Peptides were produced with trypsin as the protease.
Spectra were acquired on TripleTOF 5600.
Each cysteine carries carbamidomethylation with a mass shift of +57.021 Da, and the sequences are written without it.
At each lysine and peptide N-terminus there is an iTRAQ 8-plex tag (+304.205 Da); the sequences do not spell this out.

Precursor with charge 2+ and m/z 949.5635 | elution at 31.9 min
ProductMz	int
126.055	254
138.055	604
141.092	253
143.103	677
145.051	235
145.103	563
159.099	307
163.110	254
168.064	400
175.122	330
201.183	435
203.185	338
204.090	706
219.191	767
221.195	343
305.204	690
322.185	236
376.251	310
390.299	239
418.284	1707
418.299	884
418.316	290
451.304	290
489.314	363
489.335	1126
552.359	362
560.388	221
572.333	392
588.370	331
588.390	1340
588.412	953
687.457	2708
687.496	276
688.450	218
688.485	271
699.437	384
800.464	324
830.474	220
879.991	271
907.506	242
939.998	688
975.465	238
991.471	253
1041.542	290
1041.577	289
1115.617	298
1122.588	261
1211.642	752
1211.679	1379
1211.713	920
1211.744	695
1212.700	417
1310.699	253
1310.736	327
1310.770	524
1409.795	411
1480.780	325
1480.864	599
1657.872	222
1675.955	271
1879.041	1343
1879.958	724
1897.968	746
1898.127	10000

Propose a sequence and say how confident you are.
IAVVPNSLTFTK
Probability: 99%

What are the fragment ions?
a1 at 390.299, b1 at 418.299, y1 at 451.304, b2 at 489.335, y2 at 552.359, a3 at 560.388, b3 at 588.412, b4 at 687.457, b4 isotope at 688.450, y3 at 699.437, y4 at 800.464, y8 at 1211.679, y8 isotope at 1212.700, y9 at 1310.770, y10 at 1409.795, y11 at 1480.864, p at 1898.127

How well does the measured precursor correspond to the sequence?
Error in ppm: -19.7 (calculated m/z 949.5822).

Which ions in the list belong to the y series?
y1, y2, y3, y4, y8, y9, y10 and y11.